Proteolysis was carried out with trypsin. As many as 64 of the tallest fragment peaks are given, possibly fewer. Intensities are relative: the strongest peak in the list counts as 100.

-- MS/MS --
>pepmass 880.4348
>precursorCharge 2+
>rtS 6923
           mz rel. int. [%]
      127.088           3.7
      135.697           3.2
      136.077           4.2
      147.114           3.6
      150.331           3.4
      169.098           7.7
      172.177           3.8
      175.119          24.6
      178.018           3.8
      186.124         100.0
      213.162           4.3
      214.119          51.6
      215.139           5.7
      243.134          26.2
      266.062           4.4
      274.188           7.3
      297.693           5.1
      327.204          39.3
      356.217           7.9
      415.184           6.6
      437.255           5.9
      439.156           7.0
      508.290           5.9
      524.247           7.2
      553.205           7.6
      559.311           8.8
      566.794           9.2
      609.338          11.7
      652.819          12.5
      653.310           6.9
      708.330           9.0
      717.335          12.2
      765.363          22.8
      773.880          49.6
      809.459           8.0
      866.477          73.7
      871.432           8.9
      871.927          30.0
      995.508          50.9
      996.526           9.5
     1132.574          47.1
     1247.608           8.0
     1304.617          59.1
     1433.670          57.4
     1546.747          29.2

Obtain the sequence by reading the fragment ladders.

Taking the precursor at m/z 880.4348 with its charge of 2+, we get a neutral mass of 1758.855 Da.

y series, C-terminal residue first, counted from water plus a proton (19.018):
y1 175.119: +156.101 = R
y2 274.188: +99.069 = V
y3 437.255: +163.067 = Y
y4 508.290: +71.035 = A
y5 609.338: +101.048 = T
y7 809.459: +200.121 = a gap that fits L/I + S, or T + V (order open)
y8 866.477: +57.018 = G
y9 995.508: +129.031 = E
y10 1132.574: +137.066 = H
y11 1247.608: +115.034 = D
y12 1304.617: +57.009 = G
y13 1433.670: +129.053 = E
y14 1546.747: +113.077 = L/I
Gap between the last y ion and the whole peptide (MH+): 213.12 = a gap that fits G + R, or N + V (order open)

b ladder, read from the N-terminal end, beginning with a proton (1.007):
b2 214.119: +213.112 = a gap that fits G + R, or N + V (order open)
b3 327.204: +113.085 = L/I
b? 765.363: +438.159 = an unassigned stretch

The steps fix {213.112}LEGDHEG{200.121}TAYVR, where a mass stands for residues that they leave open. Mass does not tell L from I, so L stands for either.

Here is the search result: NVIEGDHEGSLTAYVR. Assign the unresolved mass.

213.112 = NV (calculated 213.111)
200.121 = SL (calculated 200.116)
Whole peptide: calculated 1758.854 Da, measured 1758.855.

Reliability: firm
Ions assigned: imm. Y (136.077) | y1 (175.119) | a2 (186.124) | int(VI) (213.162) | b2 (214.119) | int(LT) (215.139) | int(IE) (243.134) | y2 (274.188) | b3 (327.204) | int(IEGD) (415.184) | y3 (437.255) | int(EGDH) (439.156) | y4 (508.290) | y10^2 (566.794) | y5 (609.338) | y12^2 (652.819) | b13-H2O^2 (653.310) | y13-H2O^2 (708.330) | y13^2 (717.335) | b7 (765.363) | y14^2 (773.880) | y7 (809.459) | y8 (866.477) | p-H2O^2 (871.432) | p-NH3^2 (871.927) | y9 (995.508) | y10 (1132.574) | y11 (1247.608) | y12 (1304.617) | y13 (1433.670) | y14 (1546.747)